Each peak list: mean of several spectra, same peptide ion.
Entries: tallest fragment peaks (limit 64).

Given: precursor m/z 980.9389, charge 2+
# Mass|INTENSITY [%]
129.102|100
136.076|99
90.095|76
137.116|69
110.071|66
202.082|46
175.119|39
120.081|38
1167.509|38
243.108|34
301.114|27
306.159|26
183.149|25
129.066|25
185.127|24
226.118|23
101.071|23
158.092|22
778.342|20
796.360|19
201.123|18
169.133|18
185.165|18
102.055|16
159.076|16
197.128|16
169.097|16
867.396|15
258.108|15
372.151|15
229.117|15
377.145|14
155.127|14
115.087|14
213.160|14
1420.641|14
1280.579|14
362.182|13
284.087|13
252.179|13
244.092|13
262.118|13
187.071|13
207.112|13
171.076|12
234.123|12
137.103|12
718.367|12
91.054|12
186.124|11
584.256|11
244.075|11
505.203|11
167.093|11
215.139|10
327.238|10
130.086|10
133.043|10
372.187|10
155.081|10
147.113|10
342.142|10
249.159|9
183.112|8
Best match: GANFDKYAGQDIVSNASCT, probability 90%
Formula: C82H125N23O31S
Monoisotopic mass: 1959.8633 Da
Source protein: Glyceraldehyde-3-phosphate dehydrogenase A (gapA, P0A9B2)
Location: 133-151
Organism: Escherichia coli
Residues whose order the peaks leave open: G1-A2, F4-D5, K6-Y7, G9-D11, V13-T19
Ions assigned:
m/z 129.066: b2+
m/z 243.108: b3+
m/z 505.203: b5+
m/z 796.360: b7+
m/z 867.396: b8+
m/z 1167.509: b11+
m/z 584.256: b11++
m/z 1280.579: b12+
m/z 102.055: y1-H2O+
m/z 101.071: a2+
m/z 301.114: int(GQD)
m/z 372.151: int(AGQD)
m/z 372.187: int(VSNA)
m/z 377.145: int(NFD)
m/z 120.081: imm F
m/z 136.076: imm Y

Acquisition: The sample under study is from Escherichia coli. Fragmentation mode: HCD.